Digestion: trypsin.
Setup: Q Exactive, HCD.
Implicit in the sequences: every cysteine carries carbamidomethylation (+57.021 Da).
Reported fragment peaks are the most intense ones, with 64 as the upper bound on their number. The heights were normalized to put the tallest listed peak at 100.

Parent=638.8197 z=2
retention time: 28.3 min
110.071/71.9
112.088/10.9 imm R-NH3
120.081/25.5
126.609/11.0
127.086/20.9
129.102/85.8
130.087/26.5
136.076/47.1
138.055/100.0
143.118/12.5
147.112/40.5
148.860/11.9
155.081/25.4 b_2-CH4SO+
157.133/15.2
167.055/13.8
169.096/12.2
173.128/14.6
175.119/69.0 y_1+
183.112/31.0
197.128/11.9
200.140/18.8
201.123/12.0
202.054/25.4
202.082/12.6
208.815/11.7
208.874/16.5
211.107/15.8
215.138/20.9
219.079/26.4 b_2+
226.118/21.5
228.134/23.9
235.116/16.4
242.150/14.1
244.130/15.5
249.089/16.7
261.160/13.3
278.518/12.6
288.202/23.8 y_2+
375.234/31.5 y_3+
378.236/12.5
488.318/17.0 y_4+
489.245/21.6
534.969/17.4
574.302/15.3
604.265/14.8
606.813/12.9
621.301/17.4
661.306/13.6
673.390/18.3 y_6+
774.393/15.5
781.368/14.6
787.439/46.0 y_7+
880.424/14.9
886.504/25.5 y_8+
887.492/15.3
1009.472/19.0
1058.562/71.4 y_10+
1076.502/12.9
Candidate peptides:
1) AM[Oxidation]GDVNNALSLR (prob. 0.99)
Mods: oxidation on M2 | Molecular formula: C51H89N17O19S | Intensity explained: 26% | Observed mass: 1275.625 Da | Residues the ladder does not order: A1-M2, G3-D4, N7-A8